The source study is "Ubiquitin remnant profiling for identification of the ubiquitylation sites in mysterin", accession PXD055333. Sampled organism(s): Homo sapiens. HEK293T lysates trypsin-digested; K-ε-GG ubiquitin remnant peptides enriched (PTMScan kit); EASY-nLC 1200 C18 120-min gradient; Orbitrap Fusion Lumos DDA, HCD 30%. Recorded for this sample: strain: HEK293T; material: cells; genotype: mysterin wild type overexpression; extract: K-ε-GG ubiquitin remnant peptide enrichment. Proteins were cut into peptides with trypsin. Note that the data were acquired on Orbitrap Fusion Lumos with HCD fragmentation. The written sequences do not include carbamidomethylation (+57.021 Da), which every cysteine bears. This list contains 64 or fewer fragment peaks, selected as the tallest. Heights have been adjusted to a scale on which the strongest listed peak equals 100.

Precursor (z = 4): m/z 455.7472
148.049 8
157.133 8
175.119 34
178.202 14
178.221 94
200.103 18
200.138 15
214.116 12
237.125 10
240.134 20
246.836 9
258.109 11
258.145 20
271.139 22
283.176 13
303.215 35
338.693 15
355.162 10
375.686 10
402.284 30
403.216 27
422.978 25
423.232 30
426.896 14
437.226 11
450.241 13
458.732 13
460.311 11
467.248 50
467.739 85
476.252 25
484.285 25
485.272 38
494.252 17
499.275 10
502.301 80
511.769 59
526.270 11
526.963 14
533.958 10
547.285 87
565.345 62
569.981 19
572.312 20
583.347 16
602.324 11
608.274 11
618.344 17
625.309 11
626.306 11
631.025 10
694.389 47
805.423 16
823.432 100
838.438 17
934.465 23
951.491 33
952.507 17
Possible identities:
#1 KENLK(+114.04)AAQEEYVKR	very strong, 98%
Mods: a diglycine remnant of ubiquitin on K5; Monoisotopic mass: 1818.9588 Da; Error: +0.5 ppm; Bonds covered: 11 of 13; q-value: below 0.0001; Organism: Homo sapiens; Residues whose order the peaks leave open: K1-E2, N3-L4
Labelled peaks:
148.049 8 ?
157.133 8 ?
175.119 34 y1
178.202 14 ?
178.221 94 ?
200.103 18 int(AQ)
200.138 15 ?
214.116 12 ?
237.125 10 ?
240.134 20 b2-H2O
246.836 9 ?
258.109 11 int(QE)
258.145 20 b2
271.139 22 int(AAQ)
283.176 13 y4++
303.215 35 y2
338.693 15 y5-H2O++
355.162 10 b3-NH3
375.686 10 ?
402.284 30 y3
403.216 27 y6-H2O++
422.978 25 ?
423.232 30 ?
426.896 14 ?
437.226 11 ?
450.241 13 ?
458.732 13 ?
460.311 11 ?
467.248 50 y7-H2O++
467.739 85 y7-NH3++
476.252 25 y7++
484.285 25 ?
485.272 38 b4
494.252 17 ?
499.275 10 b8++
502.301 80 ?
511.769 59 y8++
526.270 11 ?
526.963 14 ?
533.958 10 ?
547.285 87 y9++
565.345 62 y4
569.981 19 ?
572.312 20 ?
583.347 16 ?
602.324 11 ?
608.274 11 ?
618.344 17 ?
625.309 11 ?
626.306 11 ?
631.025 10 ?
694.389 47 y5
805.423 16 y6-H2O
823.432 100 y6
838.438 17 ?
934.465 23 y7-NH3
951.491 33 y7
952.507 17 ?